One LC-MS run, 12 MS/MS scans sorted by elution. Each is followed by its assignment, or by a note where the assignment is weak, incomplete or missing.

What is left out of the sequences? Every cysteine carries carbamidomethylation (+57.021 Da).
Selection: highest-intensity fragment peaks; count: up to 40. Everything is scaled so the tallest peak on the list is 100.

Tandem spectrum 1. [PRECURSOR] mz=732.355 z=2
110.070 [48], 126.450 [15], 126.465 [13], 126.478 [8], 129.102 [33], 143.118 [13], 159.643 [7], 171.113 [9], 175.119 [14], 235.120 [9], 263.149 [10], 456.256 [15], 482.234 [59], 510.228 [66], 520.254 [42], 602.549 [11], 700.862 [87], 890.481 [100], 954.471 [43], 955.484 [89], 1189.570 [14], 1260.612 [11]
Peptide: AVSDHPSLHPM[+15.9949]TR
Posterior probability: 90%
Modifications: oxidation on M11
Residues the ladder does not order: A1-V2, S3-H5, P6-H9, P10-T12
Fragment matches: 175.119 is y1 | 520.254 is y4 | 954.471 is y8 | 171.113 is b2 | 510.228 is b5 | 456.256 is y4-CH4SO | 890.481 is y8-CH4SO | 143.118 is a2 | 482.234 is a5 | 110.070 is immonium H

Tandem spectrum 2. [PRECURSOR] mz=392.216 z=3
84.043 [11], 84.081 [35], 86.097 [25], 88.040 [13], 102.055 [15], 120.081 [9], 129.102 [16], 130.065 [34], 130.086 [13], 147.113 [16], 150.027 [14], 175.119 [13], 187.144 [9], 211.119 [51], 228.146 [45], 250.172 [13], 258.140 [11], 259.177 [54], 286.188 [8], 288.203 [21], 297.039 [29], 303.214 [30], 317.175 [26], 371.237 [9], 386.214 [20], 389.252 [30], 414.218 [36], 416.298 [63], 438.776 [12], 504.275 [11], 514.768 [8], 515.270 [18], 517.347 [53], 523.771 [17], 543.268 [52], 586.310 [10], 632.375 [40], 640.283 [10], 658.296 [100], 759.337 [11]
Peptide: ARWEDTLRK
Posterior probability: 99%
Modifications: none
Residues the ladder does not order: A1-R2, W3-E4
Fragment matches: 147.113 is y1 | 303.214 is y2 | 416.298 is y3 | 517.347 is y4 | 259.177 is y4++ | 632.375 is y5 | 228.146 is b2 | 543.268 is b4 | 658.296 is b5 | 759.337 is b6 | 514.768 is b8++ | 129.102 is y1-H2O | 130.086 is y1-NH3 | 286.188 is y2-NH3 | 250.172 is y4-H2O++ | 211.119 is b2-NH3 | 640.283 is b5-H2O | 515.270 is a4 | 386.214 is prec-H2O+++ | 84.043 is immonium E-H2O | 84.081 is immonium K-NH3 | 86.097 is immonium L/I | 88.040 is immonium D | 102.055 is immonium E

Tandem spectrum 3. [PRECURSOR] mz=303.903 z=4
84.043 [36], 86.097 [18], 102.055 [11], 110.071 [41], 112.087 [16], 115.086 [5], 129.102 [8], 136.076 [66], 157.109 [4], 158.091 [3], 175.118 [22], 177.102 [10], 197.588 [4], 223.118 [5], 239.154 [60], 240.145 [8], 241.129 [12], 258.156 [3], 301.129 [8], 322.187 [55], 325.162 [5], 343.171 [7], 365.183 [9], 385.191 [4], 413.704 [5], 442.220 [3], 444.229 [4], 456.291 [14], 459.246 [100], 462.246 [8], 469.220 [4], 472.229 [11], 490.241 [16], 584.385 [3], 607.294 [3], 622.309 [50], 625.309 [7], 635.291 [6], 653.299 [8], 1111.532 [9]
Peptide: TREGFYHFR
Posterior probability: 99%
Modifications: none
Residues the ladder does not order: none
Fragment matches: 175.118 is y1 | 322.187 is y2 | 459.246 is y3 | 622.309 is y4 | 385.191 is y5++ | 413.704 is y6++ | 1111.532 is y8 | 258.156 is b2 | 157.109 is y1-H2O | 158.091 is y1-NH3 | 442.220 is y3-NH3 | 469.220 is y7-H2O++ | 240.145 is b2-H2O | 241.129 is b2-NH3 | 301.129 is int. YH | 325.162 is int. REG-H2O | 343.171 is int. REG | 490.241 is int. REGF | 84.043 is immonium E-H2O | 102.055 is immonium E | 110.071 is immonium H | 112.087 is immonium R-NH3 | 136.076 is immonium Y

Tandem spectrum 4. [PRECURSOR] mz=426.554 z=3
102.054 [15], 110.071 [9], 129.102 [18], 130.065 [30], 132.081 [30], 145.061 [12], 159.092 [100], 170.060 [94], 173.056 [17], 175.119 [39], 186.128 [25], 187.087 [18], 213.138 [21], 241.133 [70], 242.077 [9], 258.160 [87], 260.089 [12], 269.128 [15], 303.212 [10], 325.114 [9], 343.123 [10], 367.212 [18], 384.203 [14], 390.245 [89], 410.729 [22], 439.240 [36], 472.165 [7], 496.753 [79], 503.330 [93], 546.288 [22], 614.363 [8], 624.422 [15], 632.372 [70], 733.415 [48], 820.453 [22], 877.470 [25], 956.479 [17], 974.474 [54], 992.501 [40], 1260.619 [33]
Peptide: WVDLM[+15.9949]EKNVK
Posterior probability: 80%
Not ruled out: none of these 20%
Fragment matches: 877.470 is y7 | 439.240 is y7++ | 992.501 is y8 | 496.753 is y8++ | 546.288 is y9++ | 129.102 is y1-H2O | 258.160 is a2 | 102.054 is immonium E | 159.092 is immonium W

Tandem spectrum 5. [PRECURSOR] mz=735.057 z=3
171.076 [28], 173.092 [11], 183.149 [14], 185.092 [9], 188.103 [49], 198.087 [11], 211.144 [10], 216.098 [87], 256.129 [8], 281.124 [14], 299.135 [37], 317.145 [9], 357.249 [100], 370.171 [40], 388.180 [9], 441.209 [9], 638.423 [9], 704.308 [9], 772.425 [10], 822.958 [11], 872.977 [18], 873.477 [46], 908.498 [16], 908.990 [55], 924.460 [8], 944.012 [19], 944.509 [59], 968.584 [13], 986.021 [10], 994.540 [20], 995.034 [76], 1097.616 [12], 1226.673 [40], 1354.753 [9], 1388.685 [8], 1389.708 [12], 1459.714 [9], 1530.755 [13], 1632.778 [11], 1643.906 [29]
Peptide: NTTAATTSTKEESSRPAIPIK
Posterior probability: 99%
Modifications: none
Residues the ladder does not order: N1-T2, T7-T9, S13-R15, P16-I18, P19-K21
Fragment matches: 357.249 is y3 | 638.423 is y6 | 968.584 is y9 | 1097.616 is y10 | 1226.673 is y11 | 1354.753 is y12 | 1643.906 is y15 | 872.977 is y16++ | 908.498 is y17++ | 944.012 is y18++ | 994.540 is y19++ | 216.098 is b2 | 317.145 is b3 | 388.180 is b4 | 986.021 is y19-NH3++ | 198.087 is b2-H2O | 299.135 is b3-H2O | 370.171 is b4-H2O | 441.209 is b5-H2O | 188.103 is a2 | 173.092 is int. TA | 183.149 is int. IP-CO | 211.144 is int. IP

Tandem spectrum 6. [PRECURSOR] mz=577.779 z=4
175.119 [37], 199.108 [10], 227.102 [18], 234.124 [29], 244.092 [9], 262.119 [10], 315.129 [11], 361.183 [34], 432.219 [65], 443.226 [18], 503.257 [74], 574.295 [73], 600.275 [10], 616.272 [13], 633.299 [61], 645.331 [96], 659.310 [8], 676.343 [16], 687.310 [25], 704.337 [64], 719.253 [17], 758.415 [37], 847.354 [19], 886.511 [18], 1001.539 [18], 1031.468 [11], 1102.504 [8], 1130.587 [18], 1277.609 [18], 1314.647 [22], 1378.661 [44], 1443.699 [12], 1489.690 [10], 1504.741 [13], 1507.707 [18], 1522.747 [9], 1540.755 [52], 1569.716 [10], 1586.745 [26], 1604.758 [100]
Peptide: NFKNEAPETM[+15.9949]EDKIAAAAADR
Posterior probability: 99%
Modifications: oxidation on M10
Residues the ladder does not order: N1-F2, K3-E5, A19-D20
Fragment matches: 175.119 is y1 | 361.183 is y3 | 432.219 is y4 | 503.257 is y5 | 574.295 is y6 | 645.331 is y7 | 758.415 is y8 | 886.511 is y9 | 1001.539 is y10 | 1130.587 is y11 | 1277.609 is y12 | 1378.661 is y13 | 1507.707 is y14 | 1604.758 is y15 | 262.119 is b2 | 633.299 is b5 | 704.337 is b6 | 1443.699 is y14-CH4SO | 1489.690 is y14-H2O | 1540.755 is y15-CH4SO | 1586.745 is y15-H2O | 616.272 is b5-NH3 | 687.310 is b6-NH3 | 234.124 is a2 | 676.343 is a6 | 199.108 is int. PE-CO | 227.102 is int. PE | 244.092 is int. NE | 315.129 is int. NEA | 443.226 is int. KNEA | 719.253 is int. PETM[+15.9949]ED

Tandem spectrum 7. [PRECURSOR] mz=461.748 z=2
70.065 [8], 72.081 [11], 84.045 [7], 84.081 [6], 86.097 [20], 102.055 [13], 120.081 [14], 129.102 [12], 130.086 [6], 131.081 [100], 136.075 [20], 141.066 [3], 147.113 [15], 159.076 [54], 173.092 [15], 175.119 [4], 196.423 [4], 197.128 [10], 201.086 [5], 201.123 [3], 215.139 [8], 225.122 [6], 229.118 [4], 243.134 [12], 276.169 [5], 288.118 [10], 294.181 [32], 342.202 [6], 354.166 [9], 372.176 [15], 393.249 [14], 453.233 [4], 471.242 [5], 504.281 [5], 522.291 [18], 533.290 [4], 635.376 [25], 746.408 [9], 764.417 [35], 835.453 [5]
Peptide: SAEIEVFK
Posterior probability: 99%
Modifications: none
Residues the ladder does not order: none
Fragment matches: 147.113 is y1 | 294.181 is y2 | 393.249 is y3 | 522.291 is y4 | 635.376 is y5 | 764.417 is y6 | 835.453 is y7 | 159.076 is b2 | 288.118 is b3 | 129.102 is y1-H2O | 130.086 is y1-NH3 | 276.169 is y2-H2O | 504.281 is y4-H2O | 746.408 is y6-H2O | 141.066 is b2-H2O | 131.081 is a2 | 453.233 is prec-NH3++ | 173.092 is int. AE-CO | 201.086 is int. AE | 201.123 is int. EV-CO | 215.139 is int. EI-CO | 225.122 is int. EI-H2O | 229.118 is int. EV | 243.134 is int. EI | 342.202 is int. IEV | 354.166 is int. EIE-H2O | 372.176 is int. EIE | 471.242 is int. EIEV | 72.081 is immonium V | 84.045 is immonium E-H2O | 84.081 is immonium K-NH3 | 86.097 is immonium L/I | 102.055 is immonium E | 120.081 is immonium F

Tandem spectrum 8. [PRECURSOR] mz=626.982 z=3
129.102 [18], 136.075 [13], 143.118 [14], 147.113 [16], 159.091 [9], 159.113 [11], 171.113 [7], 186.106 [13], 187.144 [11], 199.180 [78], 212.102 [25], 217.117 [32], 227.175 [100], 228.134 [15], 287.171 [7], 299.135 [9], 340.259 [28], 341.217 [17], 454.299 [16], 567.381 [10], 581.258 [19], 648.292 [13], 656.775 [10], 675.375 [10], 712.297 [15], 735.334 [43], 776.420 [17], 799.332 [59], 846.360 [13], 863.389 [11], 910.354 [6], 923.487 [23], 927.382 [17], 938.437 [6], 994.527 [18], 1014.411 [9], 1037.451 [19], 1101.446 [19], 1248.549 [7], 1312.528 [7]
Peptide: ILILNPNSSQSMTEGM[+15.9949]K
Posterior probability: 95%
Modifications: oxidation on M16
Residues the ladder does not order: L4-N5, P6-N7, T13-M16
Fragment matches: 147.113 is y1 | 581.258 is y5 | 712.297 is y6 | 799.332 is y7 | 927.382 is y8 | 1014.411 is y9 | 1101.446 is y10 | 1312.528 is y12 | 656.775 is y12++ | 227.175 is b2 | 340.259 is b3 | 567.381 is b5 | 129.102 is y1-H2O | 287.171 is y3-CH4SO | 735.334 is y7-CH4SO | 863.389 is y8-CH4SO | 910.354 is y8-NH3 | 1037.451 is y10-CH4SO | 1248.549 is y12-CH4SO | 199.180 is a2 | 212.102 is int. NP | 228.134 is int. LN | 299.135 is int. PNS | 341.217 is int. ILN | 454.299 is int. LILN

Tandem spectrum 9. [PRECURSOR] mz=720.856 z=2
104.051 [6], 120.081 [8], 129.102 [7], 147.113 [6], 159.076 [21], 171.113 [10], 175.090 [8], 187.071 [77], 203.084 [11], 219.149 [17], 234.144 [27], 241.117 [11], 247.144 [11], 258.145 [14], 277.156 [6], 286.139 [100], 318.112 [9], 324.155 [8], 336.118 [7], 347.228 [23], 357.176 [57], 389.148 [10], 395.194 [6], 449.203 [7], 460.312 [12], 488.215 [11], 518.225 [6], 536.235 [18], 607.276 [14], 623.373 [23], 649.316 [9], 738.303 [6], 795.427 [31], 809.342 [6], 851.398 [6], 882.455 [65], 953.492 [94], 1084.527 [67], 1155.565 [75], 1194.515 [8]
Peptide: DAVAMASGDYLISK
Posterior probability: 99%
Modifications: none
Residues the ladder does not order: D1-A2, G8-D9
Fragment matches: 147.113 is y1 | 234.144 is y2 | 347.228 is y3 | 460.312 is y4 | 623.373 is y5 | 795.427 is y7 | 882.455 is y8 | 953.492 is y9 | 1084.527 is y10 | 1155.565 is y11 | 187.071 is b2 | 286.139 is b3 | 357.176 is b4 | 488.215 is b5 | 129.102 is y1-H2O | 159.076 is a2 | 258.145 is a3 | 171.113 is int. AV | 175.090 is int. AM-CO | 203.084 is int. AM | 277.156 is int. YL | 336.118 is int. GDY | 449.203 is int. GDYL | 104.051 is immonium M

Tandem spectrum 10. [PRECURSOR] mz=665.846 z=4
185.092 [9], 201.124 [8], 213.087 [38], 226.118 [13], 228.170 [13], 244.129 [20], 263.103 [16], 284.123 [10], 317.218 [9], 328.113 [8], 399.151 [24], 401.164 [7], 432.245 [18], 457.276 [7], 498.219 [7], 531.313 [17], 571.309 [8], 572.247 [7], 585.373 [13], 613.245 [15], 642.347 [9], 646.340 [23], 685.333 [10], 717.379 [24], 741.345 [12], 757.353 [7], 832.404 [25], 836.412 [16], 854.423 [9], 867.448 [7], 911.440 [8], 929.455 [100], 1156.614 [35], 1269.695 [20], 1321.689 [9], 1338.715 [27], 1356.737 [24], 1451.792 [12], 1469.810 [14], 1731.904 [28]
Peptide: VKQTKPTMNQISIFDPDADVDKLG
Posterior probability: 99%
Modifications: none
Residues the ladder does not order: V1-K2, Q3-T4, P6-Q10, F14-D15, K22-G24
Fragment matches: 317.218 is y3 | 432.245 is y4 | 531.313 is y5 | 646.340 is y6 | 717.379 is y7 | 832.404 is y8 | 929.455 is y9 | 228.170 is b2 | 457.276 is b4 | 585.373 is b5 | 1156.614 is b10 | 1269.695 is b11 | 1356.737 is b12 | 1469.810 is b13 | 1731.904 is b15 | 911.440 is y9-H2O | 1338.715 is b12-H2O | 1451.792 is b13-H2O | 185.092 is int. DP-CO | 201.124 is int. IS | 213.087 is int. DP | 244.129 is int. DK | 263.103 is int. FD | 284.123 is int. PDA | 328.113 is int. DPD | 399.151 is int. DPDA | 401.164 is int. DADV | 498.219 is int. PDADV | 572.247 is int. PTMNQ | 613.245 is int. PDADVD | 685.333 is int. PTMNQI

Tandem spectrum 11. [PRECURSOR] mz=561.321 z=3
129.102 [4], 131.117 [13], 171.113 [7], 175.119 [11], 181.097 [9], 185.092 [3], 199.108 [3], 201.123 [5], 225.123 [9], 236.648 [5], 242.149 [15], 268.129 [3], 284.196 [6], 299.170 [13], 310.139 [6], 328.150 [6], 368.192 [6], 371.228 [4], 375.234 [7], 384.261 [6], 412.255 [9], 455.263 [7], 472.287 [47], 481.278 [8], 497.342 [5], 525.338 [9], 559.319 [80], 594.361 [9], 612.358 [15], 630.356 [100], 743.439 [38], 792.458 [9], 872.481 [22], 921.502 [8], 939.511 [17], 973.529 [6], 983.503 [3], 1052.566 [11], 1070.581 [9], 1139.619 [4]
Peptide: LQGLLSPTELASPSLR
Posterior probability: 99%
Modifications: none
Residues the ladder does not order: L1-Q2, S14-L15
Fragment matches: 175.119 is y1 | 375.234 is y3 | 472.287 is y4 | 236.648 is y4++ | 559.319 is y5 | 630.356 is y6 | 743.439 is y7 | 872.481 is y8 | 973.529 is y9 | 1070.581 is y10 | 242.149 is b2 | 299.170 is b3 | 412.255 is b4 | 525.338 is b5 | 939.511 is b9 | 455.263 is y4-NH3 | 1052.566 is y10-H2O | 225.123 is b2-NH3 | 594.361 is b6-H2O | 792.458 is b8-H2O | 921.502 is b9-H2O | 384.261 is a4 | 497.342 is a5 | 171.113 is int. GL | 181.097 is int. PT-H2O | 185.092 is int. SP | 199.108 is int. PT | 201.123 is int. LS | 284.196 is int. GLL | 310.139 is int. PTE-H2O | 328.150 is int. PTE | 371.228 is int. GLLS

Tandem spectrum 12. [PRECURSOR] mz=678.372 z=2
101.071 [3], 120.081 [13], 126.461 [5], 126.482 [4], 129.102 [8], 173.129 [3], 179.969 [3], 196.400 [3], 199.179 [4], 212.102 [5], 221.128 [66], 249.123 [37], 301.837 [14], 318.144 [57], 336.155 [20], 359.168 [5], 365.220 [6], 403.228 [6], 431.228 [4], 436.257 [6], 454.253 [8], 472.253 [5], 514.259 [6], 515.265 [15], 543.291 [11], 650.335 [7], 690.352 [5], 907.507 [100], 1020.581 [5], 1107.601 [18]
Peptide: TFSIPNFLAFAK
Posterior probability: 90%
Modifications: none
Residues the ladder does not order: T1-F2, P5-L8, F10-K12
Fragment matches: 365.220 is y3 | 436.257 is y4 | 907.507 is y8 | 454.253 is y8++ | 1020.581 is y9 | 1107.601 is y10 | 249.123 is b2 | 336.155 is b3 | 129.102 is y1-H2O | 318.144 is b3-H2O | 431.228 is b4-H2O | 221.128 is a2 | 212.102 is int. PN | 359.168 is int. PNF | 472.253 is int. IPNF | 543.291 is int. PNFLA | 120.081 is immonium F

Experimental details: The sample originates from Sordaria macrospora. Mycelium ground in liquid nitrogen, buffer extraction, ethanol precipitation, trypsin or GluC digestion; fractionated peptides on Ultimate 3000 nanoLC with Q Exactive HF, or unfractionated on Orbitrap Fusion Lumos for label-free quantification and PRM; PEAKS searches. Sample conditions: strain: R19027 (wild type); genotype: wild type; genome: PRJNA391581; material: mycelium; time: 7 days; medium: BMM liquid medium; method: trypsin digestion, pH 8. The sample was digested using trypsin.